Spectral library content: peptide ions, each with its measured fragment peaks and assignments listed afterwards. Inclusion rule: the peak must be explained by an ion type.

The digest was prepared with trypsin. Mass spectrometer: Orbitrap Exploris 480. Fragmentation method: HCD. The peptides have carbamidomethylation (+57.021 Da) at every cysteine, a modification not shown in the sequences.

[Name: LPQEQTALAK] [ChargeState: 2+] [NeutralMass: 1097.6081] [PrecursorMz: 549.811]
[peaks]
{101.071, 61} Q immonium
{102.055, 21} E immonium
{129.102, 161} y1-H2O+
{130.086, 58} y1-NH3+
{147.113, 135} y1+
{183.149, 100} a2+
{198.123, 27} int(PQ-CO)
{200.139, 17} y2-H2O+
{211.144, 63} b2+
{218.150, 103} y2+
{226.118, 110} int(PQ)
{331.233, 32} y3+
{355.161, 34} int(PQE)
{402.271, 23} y4+
{435.737, 55} y8-H2O++
{444.745, 19} y8++
{468.245, 15} b4+
{483.219, 24} int(PQEQ)
{484.268, 21} y9-H2O++
{484.756, 133} y9-NH3++
{493.269, 1000} y9++
{503.320, 35} y5+
{541.298, 20} precursor-NH3++
{614.348, 18} y6-NH3+
{631.378, 52} y6+
{655.304, 31} int(PQEQTA)
{751.365, 16} b7-NH3+
{760.419, 195} y7+
{768.388, 54} b7+
{871.452, 68} y8-NH3+
{888.478, 223} y8+
{985.531, 91} y9+
Confidence: 99%

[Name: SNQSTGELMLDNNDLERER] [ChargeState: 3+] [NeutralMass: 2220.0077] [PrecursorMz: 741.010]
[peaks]
{101.071, 234} Q immonium
{174.087, 51} a2+
{175.119, 78} y1+
{184.071, 26} b2-H2O+
{185.055, 87} b2-NH3+
{202.082, 255} b2+
{216.098, 33} int(QS)
{243.109, 40} int(NQ)
{312.129, 27} b3-H2O+
{313.113, 113} b3-NH3+
{330.140, 117} b3+
{400.146, 40} b4-NH3+
{417.172, 46} b4+
{460.261, 26} y3+
{523.255, 203} y8++
{580.768, 76} y9++
{637.310, 114} y10++
{702.392, 65} y5+
{702.829, 243} y11++
{735.331, 40} precursor-NH3+++
{759.373, 281} y12++
{823.892, 139} y13++
{843.406, 26} y14-H2O++
{843.892, 36} y14-NH3++
{852.404, 649} y14++
{893.929, 34} y15-H2O++
{894.418, 44} y15-NH3++
{902.929, 590} y15++
{937.438, 67} y16-H2O++
{946.444, 1000} y16++
{1001.962, 278} y17-NH3++
{1010.474, 291} y17++
{1045.507, 47} y8+
{1256.589, 24} y10-NH3+
Confidence: 99%

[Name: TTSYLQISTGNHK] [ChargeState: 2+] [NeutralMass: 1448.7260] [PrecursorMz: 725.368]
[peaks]
{110.071, 222} H immonium
{129.102, 840} y1-H2O+
{130.086, 272} y1-NH3+
{136.075, 254} Y immonium
{147.113, 206} y1+
{175.105, 265} a2+
{185.092, 239} b2-H2O+
{203.102, 435} b2+
{223.108, 152} int(SY-CO)
{251.102, 190} int(SY)
{272.124, 549} b3-H2O+
{290.135, 170} b3+
{425.204, 167} a4+
{435.186, 324} b4-H2O+
{453.199, 168} b4+
{455.234, 131} y4+
{548.276, 151} b5-H2O+
{556.286, 224} y5+
{566.282, 144} b5+
{624.323, 230} y11++
{625.311, 151} y6-H2O+
{626.292, 131} y6-NH3+
{643.315, 1000} y6+
{694.345, 450} b6+
{716.367, 274} precursor-H2O++
{716.859, 387} precursor-NH3++
{756.398, 767} y7+
{866.442, 311} y8-H2O+
{867.433, 477} y8-NH3+
{884.458, 857} y8+
{997.541, 589} y9+
{1160.609, 234} y10+
{1247.638, 399} y11+
Confidence: 95%

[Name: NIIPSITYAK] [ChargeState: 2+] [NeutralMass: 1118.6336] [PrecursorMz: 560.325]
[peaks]
{129.102, 77} y1-H2O+
{136.076, 1000} Y immonium
{147.113, 50} y1+
{200.139, 702} a2+
{218.151, 48} y2+
{228.134, 575} b2+
{341.218, 108} b3+
{381.214, 68} y3+
{390.219, 94} y7++
{482.259, 65} y4+
{595.349, 37} y5+
{633.329, 35} int(PSITYA)
{682.377, 44} y6+
{779.430, 654} y7+
{892.520, 210} y8+
{955.519, 49} b9-H2O+
Confidence: 99%